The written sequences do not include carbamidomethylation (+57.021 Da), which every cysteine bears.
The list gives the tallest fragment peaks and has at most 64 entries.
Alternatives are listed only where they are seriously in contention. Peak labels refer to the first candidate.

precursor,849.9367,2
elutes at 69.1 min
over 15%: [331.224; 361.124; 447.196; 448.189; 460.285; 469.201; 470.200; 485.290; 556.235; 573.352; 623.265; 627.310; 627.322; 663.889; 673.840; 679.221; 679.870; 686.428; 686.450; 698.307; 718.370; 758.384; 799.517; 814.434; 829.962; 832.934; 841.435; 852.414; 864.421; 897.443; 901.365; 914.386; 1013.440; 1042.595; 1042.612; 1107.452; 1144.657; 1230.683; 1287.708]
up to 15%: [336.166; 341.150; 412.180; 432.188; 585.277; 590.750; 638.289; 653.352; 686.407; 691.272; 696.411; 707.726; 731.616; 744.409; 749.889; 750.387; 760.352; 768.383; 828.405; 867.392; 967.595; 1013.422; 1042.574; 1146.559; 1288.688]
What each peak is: y4 460.29 | y5 +L 573.35 | y6 +L 686.45 | y7 +I 799.52 | y9 +DQ 1042.61 | y11 +ST 1230.68 | y12 +G 1287.71 | y13(2+) +A 679.87 | b4 341.15 | b5 +A 412.18 | b6 +G 469.20 | b7 +S 556.24 | b11 1013.44 | p-NH3(2+) 841.44
Proposed sequence: (pyro)-QTGAAGSTDQILLEIAK
Estimated probability: 99%
PTMs: cyclisation to pyroglutamate on the N-terminus
Elemental formula: C73H123N19O27
Monoisotopic mass: 1697.8836 Da
Bond coverage: 9 of 16
Neutral mass: 1697.859 Da
Order not shown by the fragments: Q1-A4, D9-Q10, E14-K17

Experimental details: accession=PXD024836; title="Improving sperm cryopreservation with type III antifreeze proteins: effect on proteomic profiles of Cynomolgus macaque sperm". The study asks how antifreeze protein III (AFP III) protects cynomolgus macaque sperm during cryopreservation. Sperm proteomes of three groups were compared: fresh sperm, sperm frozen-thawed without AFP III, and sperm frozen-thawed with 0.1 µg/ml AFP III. Sample conditions: organism: Macaca fascicularis; material: sperm. The digest was prepared with trypsin. Recorded on timsTOF Pro.